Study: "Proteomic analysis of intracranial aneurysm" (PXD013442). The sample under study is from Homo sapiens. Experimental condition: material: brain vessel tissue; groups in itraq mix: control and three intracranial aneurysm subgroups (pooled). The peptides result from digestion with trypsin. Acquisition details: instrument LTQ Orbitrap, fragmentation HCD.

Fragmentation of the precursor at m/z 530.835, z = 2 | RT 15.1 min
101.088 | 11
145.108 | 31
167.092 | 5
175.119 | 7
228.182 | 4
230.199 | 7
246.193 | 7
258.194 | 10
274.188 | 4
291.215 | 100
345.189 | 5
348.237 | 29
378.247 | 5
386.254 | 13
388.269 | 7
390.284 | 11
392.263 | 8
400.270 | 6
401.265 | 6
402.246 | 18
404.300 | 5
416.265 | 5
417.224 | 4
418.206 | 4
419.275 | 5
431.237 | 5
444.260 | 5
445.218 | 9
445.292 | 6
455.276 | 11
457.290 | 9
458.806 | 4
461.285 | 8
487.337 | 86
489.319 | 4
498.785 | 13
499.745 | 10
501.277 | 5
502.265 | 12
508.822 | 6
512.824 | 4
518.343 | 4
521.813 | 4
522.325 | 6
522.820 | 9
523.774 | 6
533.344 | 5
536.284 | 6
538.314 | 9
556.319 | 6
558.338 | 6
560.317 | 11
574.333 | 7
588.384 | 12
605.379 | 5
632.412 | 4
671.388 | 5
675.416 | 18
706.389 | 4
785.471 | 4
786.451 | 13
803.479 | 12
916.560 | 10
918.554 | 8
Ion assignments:
ion	m/z
y1	291.215
y3	487.337
tag ion	145.108
y5	675.416
y6^2	402.246
y6-17	786.451
b2	386.254
y6	803.479
y4	588.384
y2	390.284
b3-18	455.276
b1	258.194
a1	230.199
b4	574.333
b4-18	556.319
a3	445.292
parent-17^2	522.325
b5	671.388
y1-17	274.188
y6-18	785.471
Interpretation: (itraq4)-IQSTPVK(itraq4)
Posterior probability: 99%
PTMs: an iTRAQ 4-plex tag on the N-terminus and an iTRAQ 4-plex tag on K7
Formula: C42[13C]6H85N11[15N]2O13
Protein: Ras-related protein Rab-1A (RAB1A, P62820)
Residues: 192-198
Species: Homo sapiens